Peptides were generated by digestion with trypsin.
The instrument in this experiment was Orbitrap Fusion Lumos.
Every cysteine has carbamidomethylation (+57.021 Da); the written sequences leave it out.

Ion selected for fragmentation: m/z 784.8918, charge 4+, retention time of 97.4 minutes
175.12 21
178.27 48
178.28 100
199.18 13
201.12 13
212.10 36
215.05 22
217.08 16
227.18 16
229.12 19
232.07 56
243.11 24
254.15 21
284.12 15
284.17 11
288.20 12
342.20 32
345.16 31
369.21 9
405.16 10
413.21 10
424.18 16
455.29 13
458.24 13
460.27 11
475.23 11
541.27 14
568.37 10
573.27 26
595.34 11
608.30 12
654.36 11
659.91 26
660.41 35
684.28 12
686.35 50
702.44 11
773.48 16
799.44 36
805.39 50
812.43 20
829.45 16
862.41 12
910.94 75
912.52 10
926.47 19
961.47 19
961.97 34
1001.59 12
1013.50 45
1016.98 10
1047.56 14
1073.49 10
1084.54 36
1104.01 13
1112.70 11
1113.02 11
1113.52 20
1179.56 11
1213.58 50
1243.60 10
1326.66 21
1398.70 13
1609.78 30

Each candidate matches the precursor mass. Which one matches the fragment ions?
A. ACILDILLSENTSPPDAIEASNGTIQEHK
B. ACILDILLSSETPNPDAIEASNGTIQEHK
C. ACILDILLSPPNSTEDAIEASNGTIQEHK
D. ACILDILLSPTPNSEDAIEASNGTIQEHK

Answer: B, ACILDILLSSETPNPDAIEASNGTIQEHK.

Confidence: 99%
Fragment ions: 284.17 is y2 | 413.21 is y3 | 541.27 is y4 | 654.36 is y5 | 812.43 is y7 | 926.47 is y8 | 1013.50 is y9 | 1084.54 is y10 | 1213.58 is y11 | 1326.66 is y12 | 1609.78 is y15 | 805.39 is y15++ | 862.41 is y16++ | 910.94 is y17++ | 961.47 is y18++ | 1113.02 is y21++ | 232.07 is b2 | 345.16 is b3 | 458.24 is b4 | 573.27 is b5 | 686.35 is b6 | 799.44 is b7 | 912.52 is b8 | 1016.98 is y19-H2O++ | 1104.01 is y21-H2O++ | 199.18 is internal IL-CO | 201.12 is internal LS | 212.10 is internal PN | 217.08 is internal SE | 227.18 is internal IL | 229.12 is internal LD | 284.12 is internal PDA | 342.20 is internal ILD | 405.16 is internal SSET | 424.18 is internal PNPD | 455.29 is internal ILDI | 608.30 is internal PNPDAI | 961.97 is y18++ M+1 | 1113.52 is y21++ M+1